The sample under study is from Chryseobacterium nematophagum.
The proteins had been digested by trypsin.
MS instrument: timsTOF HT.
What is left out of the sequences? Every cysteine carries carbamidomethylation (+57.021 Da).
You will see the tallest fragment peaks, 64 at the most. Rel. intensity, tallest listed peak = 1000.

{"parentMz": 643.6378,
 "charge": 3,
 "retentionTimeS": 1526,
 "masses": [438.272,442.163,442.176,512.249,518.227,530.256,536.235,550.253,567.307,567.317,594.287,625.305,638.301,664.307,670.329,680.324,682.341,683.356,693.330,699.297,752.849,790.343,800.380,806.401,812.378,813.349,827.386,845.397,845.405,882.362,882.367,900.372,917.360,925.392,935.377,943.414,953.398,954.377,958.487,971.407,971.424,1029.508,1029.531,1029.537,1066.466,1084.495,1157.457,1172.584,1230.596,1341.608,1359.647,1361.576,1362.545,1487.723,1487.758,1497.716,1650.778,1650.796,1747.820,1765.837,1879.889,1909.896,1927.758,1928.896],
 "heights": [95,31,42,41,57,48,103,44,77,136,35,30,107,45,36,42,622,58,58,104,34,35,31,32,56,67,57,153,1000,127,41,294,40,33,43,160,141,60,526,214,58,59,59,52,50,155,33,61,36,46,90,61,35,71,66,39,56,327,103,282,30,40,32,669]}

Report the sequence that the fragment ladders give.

The 3+ precursor ion, m/z 643.6378, has neutral mass 1927.892 Da.

y ions in order from the C-terminus, measured from water plus a proton (19.018):
y? 438.272: +419.254 = residues left unassigned
y? 567.317: +129.045 = E
y? 682.341: +115.024 = D
y? 845.405: +163.064 = Y
y? 958.487: +113.082 = L/I
y? 1029.531: +71.044 = A
y? 1230.596: +201.065 = a mass that would fit N + S
y? 1359.647: +129.051 = E
y? 1487.723: +128.076 = K
y? 1650.796: +163.073 = Y
y? 1765.837: +115.041 = D
Last y ion to MH+: 163.06 = Y

The b ladder begins at 1.007 (a proton) and is read from the N-terminus:
b? 442.163: +441.156 = residues left unassigned
b? 699.297: +257.134 = a mass that would fit A + W, or E + K, or R + T
b? 813.349: +114.052 = N
b? 900.372: +87.023 = S
b? 971.407: +71.035 = A
b? 1084.495: +113.088 = L/I

These steps get as far as YDYKENSALYDE<419.254>, leaving the gaps open. Read L as L or I.

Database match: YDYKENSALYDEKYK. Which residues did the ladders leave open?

- KYK: calculated 419.253, observed 419.254
The whole peptide comes to 1927.884 Da, against 1927.892 measured.

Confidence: 99%
Fragment annotation:
* 438.272 = y3
* 442.163 = b3
* 442.176 = b7-NH3++
* 536.235 = internal-DYKE
* 567.317 = y4
* 680.324 = y11++
* 682.341 = y5
* 699.297 = b5
* 813.349 = b6
* 827.386 = y6-H2O
* 845.405 = y6
* 882.362 = b7-H2O
* 900.372 = b7
* 943.414 = a8
* 953.398 = b8-H2O
* 954.377 = b8-NH3
* 958.487 = y7
* 971.407 = b8
* 1029.531 = y8
* 1066.466 = b9-H2O
* 1084.495 = b9
* 1230.596 = y10
* 1341.608 = y11-H2O
* 1359.647 = y11
* 1487.723 = y12
* 1650.796 = y13
* 1747.820 = y14-H2O
* 1765.837 = y14
* 1928.896 = precursor